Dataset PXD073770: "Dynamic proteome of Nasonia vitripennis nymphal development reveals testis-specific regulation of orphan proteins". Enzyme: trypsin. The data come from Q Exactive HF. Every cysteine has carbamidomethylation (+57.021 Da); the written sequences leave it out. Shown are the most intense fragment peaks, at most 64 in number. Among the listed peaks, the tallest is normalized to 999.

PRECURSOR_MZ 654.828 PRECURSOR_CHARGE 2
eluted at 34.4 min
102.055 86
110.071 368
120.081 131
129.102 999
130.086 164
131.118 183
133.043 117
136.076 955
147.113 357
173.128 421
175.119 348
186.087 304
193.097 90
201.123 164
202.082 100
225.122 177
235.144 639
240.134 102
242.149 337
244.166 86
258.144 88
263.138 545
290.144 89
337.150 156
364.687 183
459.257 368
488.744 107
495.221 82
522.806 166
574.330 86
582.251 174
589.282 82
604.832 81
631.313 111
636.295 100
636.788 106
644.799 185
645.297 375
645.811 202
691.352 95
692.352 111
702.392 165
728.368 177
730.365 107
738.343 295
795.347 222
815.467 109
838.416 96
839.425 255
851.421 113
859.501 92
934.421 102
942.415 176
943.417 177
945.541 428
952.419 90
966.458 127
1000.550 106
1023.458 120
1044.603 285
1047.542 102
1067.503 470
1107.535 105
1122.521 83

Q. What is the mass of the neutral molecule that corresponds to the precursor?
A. (m/z − 1.00728) × 2 = 1307.641 Da.

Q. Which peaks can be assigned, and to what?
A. [(129.102, "y1-18"), (130.086, "y1-17"), (133.043, "imm C(cam)"), (147.113, "y1"), (225.122, "b2-17"), (242.149, "b2"), (495.221, "y4"), (582.251, "y5"), (589.282, "y11-18^2+"), (645.811, "parent-18^2+"), (738.343, "y7"), (851.421, "y8"), (966.458, "y9"), (1067.503, "y10")]

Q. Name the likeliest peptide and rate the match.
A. IQTDIGVSTCSK, 0.99

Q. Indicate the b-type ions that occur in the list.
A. b2.

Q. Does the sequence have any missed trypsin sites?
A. Missed sites: 0.

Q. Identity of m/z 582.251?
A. The ion y5 gives the peak at m/z 582.251; it corresponds to the last 5 residues (STCSK), charge 1+.